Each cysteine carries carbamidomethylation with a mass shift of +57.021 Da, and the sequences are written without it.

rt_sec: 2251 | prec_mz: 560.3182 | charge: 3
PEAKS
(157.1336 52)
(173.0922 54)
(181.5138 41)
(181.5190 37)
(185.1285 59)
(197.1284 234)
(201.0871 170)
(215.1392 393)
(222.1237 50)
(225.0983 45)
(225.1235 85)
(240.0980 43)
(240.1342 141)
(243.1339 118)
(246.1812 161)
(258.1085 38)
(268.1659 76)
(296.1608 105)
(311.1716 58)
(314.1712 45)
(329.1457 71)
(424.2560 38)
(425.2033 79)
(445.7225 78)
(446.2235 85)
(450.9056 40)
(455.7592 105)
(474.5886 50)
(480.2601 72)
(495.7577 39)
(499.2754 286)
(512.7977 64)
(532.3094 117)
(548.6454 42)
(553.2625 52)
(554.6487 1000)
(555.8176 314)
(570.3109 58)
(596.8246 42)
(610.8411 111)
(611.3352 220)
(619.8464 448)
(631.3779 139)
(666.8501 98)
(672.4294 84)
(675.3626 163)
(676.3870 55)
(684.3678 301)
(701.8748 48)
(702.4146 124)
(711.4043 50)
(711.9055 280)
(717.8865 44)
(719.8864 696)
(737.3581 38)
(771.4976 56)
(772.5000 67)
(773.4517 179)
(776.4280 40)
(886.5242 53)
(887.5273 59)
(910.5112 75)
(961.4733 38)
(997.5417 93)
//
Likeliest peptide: EKALVDHDVLALEVK (strong)
Modified residues: none | Molecular formula: C75H127N19O24 | Precursor mass error: +1.6 ppm | Bond coverage: 5 of 14 | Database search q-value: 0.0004 | Observed mass: 1677.933 Da
Peak assignments: 246.1812: y2, 672.4294: y6, 771.4976: y7, 886.5242: y8, 711.4043: y13^2, 240.1342: b2-H2O, 311.1716: b3-H2O, 424.2560: b4-H2O, 445.7225: b8-H2O^2, 446.2235: b8-H2O^2 13C, 887.5273: y8 13C
Looks chimeric with: ELAEQLSHAAVANSIK/3 at m/z 560.97, with 243.1339: b2, 314.1712: b3, 532.3094: y5, 631.3779: y6, 702.4146: y7, 773.4517: y8, 910.5112: y9, 997.5417: y10

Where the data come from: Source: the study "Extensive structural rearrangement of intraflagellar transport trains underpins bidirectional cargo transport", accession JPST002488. Sample species: Chlamydomonas reinhardtii. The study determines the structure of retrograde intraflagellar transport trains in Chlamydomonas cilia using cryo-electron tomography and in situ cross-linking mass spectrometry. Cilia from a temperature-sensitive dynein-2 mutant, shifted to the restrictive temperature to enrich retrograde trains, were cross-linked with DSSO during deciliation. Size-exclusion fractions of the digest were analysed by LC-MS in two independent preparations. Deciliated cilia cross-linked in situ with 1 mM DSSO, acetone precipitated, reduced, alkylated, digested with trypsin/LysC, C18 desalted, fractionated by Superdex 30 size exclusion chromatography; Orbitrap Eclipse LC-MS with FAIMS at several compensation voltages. The sample: strain: CC-4422 (dhc1b-3, mt+); genotype: dhc1b-3 temperature-sensitive dynein-2 heavy chain mutant; material: cilia; treatment: 34 °C for 10 hours, in situ DSSO cross-linking; medium: Tris-acetate-phosphate (TAP); extract: DSSO cross-linked peptides, size exclusion chromatography fraction; fraction: SEC C4. Cleavage enzyme: trypsin. The instrument in this experiment was Orbitrap Eclipse.